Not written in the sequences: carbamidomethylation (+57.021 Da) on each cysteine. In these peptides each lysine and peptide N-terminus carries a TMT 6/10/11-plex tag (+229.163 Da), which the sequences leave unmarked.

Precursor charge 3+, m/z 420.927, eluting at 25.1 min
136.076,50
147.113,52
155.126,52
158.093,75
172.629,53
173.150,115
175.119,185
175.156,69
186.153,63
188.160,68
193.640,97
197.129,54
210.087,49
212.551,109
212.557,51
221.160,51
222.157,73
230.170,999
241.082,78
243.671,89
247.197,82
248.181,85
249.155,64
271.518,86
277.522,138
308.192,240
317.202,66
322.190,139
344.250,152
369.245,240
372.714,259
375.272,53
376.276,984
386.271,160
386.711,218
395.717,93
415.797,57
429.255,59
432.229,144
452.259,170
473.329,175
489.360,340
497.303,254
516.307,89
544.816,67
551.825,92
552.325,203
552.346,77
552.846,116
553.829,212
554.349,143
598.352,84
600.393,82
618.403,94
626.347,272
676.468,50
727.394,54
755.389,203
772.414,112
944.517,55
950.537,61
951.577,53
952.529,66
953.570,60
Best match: REAGEIK
Confidence in the match: 85%
Formula: C49[13C]8H99N13[15N]2O16; Backbone bonds with an ion: 4 of 6; From protein: Ubiquitin carboxyl-terminal hydrolase 45 (Usp45, Q8K387); Observed mass: 1259.759 Da; Order not shown by the fragments: E2-G4
Peak identities: 376.276 (y1), 489.360 (y2), 618.403 (y3), 386.271 (b1), 193.640 (b1++), 322.190 (b4++), 772.414 (b5), 386.711 (b5++), 600.393 (y3-H2O), 429.255 (y6-H2O++), 497.303 (b2-H2O), 249.155 (b2-H2O++), 626.347 (b4-NH3), 755.389 (b5-NH3), 230.170 (cleaved tag)

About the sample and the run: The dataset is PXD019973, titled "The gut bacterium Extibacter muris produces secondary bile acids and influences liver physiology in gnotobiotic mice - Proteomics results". The sample originates from Mus musculus. The sample: material: liver. Digestion: trypsin. The mass spectrometer used for acquisition was Q Exactive HF.